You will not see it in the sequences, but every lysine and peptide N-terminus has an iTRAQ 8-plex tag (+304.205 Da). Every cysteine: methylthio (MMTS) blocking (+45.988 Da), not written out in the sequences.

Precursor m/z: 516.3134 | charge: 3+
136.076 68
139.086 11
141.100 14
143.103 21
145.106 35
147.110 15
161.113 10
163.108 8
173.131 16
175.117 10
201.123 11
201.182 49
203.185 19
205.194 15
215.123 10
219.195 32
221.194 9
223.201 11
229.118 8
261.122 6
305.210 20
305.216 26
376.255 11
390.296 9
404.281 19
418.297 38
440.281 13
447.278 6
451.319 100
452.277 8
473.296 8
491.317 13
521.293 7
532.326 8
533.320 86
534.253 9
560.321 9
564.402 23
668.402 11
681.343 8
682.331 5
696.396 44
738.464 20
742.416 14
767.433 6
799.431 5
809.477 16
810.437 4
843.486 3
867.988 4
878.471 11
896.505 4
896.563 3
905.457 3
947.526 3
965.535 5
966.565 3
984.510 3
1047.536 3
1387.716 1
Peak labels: 451.319 is y1 +K | 564.402 is y2 +L | 738.464 is y4 +SS | 418.297 is b1 +L | 533.320 is b2 +D | 696.396 is b3 +Y | 809.477 is b4 +L | 896.505 is b5 +S | 965.535 is b6-H2O | 390.296 is a1 | 668.402 is a3 | 201.123 is LS internal | 136.076 is immonium Y | 305.210 is cleaved tag
Best hit: LDYLSSLK
Confidence: near certain, 99%
Formula: C57[13C]14H119N15[15N]2O20
Calculated mass: 1545.9228 Da
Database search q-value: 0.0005
Observed mass: 1545.918 Da

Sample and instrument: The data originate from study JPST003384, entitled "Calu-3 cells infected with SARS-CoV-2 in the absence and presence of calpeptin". Organism(s): Homo sapiens. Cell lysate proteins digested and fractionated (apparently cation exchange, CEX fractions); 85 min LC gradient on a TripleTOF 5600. Sample conditions: strain: Calu-3; material: cells. The peptides result from digestion with trypsin. The experiment used TripleTOF 5600 as its mass spectrometer.